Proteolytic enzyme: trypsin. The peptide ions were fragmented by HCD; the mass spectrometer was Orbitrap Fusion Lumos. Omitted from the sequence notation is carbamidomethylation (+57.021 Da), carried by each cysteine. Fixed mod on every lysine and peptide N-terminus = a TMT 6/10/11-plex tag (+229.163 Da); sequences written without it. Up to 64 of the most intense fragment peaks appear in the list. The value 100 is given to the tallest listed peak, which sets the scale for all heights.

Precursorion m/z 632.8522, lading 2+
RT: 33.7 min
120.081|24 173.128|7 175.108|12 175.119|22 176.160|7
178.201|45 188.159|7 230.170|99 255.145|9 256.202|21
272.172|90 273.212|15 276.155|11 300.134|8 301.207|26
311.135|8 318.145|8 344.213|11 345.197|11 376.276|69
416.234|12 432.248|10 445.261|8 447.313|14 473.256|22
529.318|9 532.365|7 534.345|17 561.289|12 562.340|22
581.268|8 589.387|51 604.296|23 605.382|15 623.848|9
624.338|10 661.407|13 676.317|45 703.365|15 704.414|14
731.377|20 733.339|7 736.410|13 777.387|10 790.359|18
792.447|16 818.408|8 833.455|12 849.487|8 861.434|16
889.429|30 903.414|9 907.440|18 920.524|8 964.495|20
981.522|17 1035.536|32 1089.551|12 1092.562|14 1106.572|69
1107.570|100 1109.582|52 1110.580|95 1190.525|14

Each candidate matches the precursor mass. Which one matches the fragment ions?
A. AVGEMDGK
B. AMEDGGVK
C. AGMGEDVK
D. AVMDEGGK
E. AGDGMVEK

AMEDGGVK, listed as B. In terms of matched b and y ions, the counts are 4 for A, 13 for B, 5 for C, 4 for D and 6 for E.

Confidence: 0.99
Marked peaks: {"whole tag": 230.170, "a1+": 273.212, "b1+": 301.207, "y1+": 376.276, "b2+": 432.248, "y3+": 532.365, "b3+": 561.289, "y4+": 589.387, "parent-H2O++": 623.848, "parent-NH3++": 624.338, "b4+": 676.317, "y5+": 704.414, "b5+": 733.339, "b6+": 790.359, "y6+": 833.455, "a7+": 861.434, "b7+": 889.429, "y7+": 964.495}
Further peaks fit a co-eluting peptide: DALSDSAK/2 at m/z 632.86, with b2+ 416.234, y2+ 447.313, b3+ 529.318, y3+ 534.345, b5+ 731.377, b6+ 818.408, y6+ 849.487, y7+ 920.524